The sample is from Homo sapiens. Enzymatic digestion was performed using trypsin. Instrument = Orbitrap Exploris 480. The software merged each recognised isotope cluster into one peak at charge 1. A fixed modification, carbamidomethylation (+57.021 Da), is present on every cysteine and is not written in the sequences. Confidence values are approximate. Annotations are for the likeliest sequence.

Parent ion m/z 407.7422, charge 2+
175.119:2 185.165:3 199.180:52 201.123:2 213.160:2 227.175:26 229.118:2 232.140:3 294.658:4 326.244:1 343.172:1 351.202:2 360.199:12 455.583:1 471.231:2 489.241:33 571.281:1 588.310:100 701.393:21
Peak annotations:
175.119: y1
185.165: internal-LV-CO
199.180: a2
201.123: internal-VE-CO
213.160: internal-LV
227.175: b2
229.118: internal-VE
232.140: y2
294.658: y5++
326.244: b3
343.172: y3-NH3
351.202: y6++
360.199: y3
471.231: y4-H2O
489.241: y4
571.281: y5-NH3
588.310: y5
701.393: y6
Peptide candidates: {"LLVEQGR": 0.99}
Formula: C35H63N11O11; Cleavages seen: 6 of 6; Protein match: DNA repair protein RAD50 (RAD50, Q92878); Position in protein: 346-352; Organism: Homo sapiens; Measured neutral mass: 813.470 Da